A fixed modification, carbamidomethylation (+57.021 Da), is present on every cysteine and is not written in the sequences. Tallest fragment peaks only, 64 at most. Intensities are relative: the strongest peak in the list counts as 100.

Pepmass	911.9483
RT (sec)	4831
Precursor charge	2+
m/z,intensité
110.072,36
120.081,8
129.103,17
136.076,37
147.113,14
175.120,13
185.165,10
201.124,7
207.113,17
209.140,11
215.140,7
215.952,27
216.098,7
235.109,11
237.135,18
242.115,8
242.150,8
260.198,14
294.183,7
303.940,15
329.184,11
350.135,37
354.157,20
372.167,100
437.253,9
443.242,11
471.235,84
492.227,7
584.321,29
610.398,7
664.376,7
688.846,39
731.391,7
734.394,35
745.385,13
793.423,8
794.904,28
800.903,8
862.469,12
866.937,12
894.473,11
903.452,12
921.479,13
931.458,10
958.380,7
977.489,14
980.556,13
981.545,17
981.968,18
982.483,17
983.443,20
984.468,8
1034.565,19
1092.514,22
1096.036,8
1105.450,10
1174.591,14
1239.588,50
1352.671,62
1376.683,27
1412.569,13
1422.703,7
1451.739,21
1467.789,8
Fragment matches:
y(1) 147.113
y(2) 260.198
y(8) 862.469
y(9) 977.489
y(10) 1092.514
y(11) 1239.588
y(12) 1352.671
y(13) 1451.739
y(14) 2+ 794.904
b(2) 235.109
b(3) 372.167
b(4) 471.235
b(5) 584.321
b(6) 731.391
y(1)-H2O 129.103
b(3)-H2O 354.157
a(2) 207.113
a(4) 443.242
parent-NH3 2+ 903.452
internal-HV-CO 209.140
internal-QS 216.098
internal-HV 237.135
immonium H 110.072
immonium F 120.081
Proposed sequence: SFHVIFDDSSNQSVLK (confidence 99%)
PTMs: none | Molecular formula: C81H123N21O27 | Precursor error: -4.2 ppm | Share of listed intensity explained: 52% | Cleavages seen: 9 of 15 | Species: Mus musculus | Observed mass: 1821.882 Da | Specificity: one end was not made by the enzyme

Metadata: This one is from Mus musculus. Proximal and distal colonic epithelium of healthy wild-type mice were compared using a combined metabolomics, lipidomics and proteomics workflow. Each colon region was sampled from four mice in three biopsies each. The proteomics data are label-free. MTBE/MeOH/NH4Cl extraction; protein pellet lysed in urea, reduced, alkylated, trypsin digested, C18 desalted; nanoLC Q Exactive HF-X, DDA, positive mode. Recorded for this sample: genotype: wild type; health: healthy. Peptides were generated by digestion with trypsin. Precursors were fragmented using HCD; instrument: Q Exactive HF-X.